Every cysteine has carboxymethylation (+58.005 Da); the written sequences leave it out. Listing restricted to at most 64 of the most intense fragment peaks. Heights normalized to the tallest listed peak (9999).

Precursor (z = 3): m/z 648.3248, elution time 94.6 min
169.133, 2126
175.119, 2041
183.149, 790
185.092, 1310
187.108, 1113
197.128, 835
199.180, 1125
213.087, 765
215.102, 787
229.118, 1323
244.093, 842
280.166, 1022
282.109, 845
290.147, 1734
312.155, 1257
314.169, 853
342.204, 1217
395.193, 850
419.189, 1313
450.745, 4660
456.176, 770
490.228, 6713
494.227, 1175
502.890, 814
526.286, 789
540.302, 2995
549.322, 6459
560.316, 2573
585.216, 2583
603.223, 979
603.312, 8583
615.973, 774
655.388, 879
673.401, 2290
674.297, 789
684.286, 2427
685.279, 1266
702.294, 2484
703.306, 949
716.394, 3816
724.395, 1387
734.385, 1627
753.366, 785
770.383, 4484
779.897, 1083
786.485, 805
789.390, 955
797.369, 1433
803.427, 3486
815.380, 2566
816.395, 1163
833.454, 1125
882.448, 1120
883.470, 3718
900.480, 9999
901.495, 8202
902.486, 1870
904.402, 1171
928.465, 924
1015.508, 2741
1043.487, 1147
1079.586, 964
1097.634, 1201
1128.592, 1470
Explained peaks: 175.119 y1, 290.147 y2, 419.189 y3, 490.228 y4, 603.312 y5, 716.394 y6, 803.427 y7, 900.480 y8, 450.745 y8^2, 1015.508 y9, 1128.592 y10, 603.223 b5, 702.294 b6, 815.380 b7, 928.465 b8, 1043.487 b9, 213.087 b2-H2O, 456.176 b4-H2O, 585.216 b5-H2O, 684.286 b6-H2O, 797.369 b7-H2O, 674.297 a6, 185.092 int PS, 229.118 int EV, 244.093 int EN, 314.169 int IAE, 342.204 int EVL
Likeliest peptide: ETENEVLLDPSLIAEDR (firm, 99%)
Modifications: none | Molecular formula: C82H135N21O33 | Backbone bonds with an ion: 12 of 16 | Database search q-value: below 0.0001 | Neutral mass: 1941.953 Da | Order not shown by the fragments: E1-E5
Likely co-fragmented peptide: ESPVLGYFIDR/2 at m/z 648.34, with 526.286 b5, 770.383 y6, 883.470 y7, 1079.586 y9

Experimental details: Source organism: Sus scrofa. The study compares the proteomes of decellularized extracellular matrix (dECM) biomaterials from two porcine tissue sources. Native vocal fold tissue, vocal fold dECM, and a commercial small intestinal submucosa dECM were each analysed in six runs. The sample: material: vocal fold; treatment: decellularized. Digestion enzyme: trypsin. Instrument of acquisition: Orbitrap Fusion.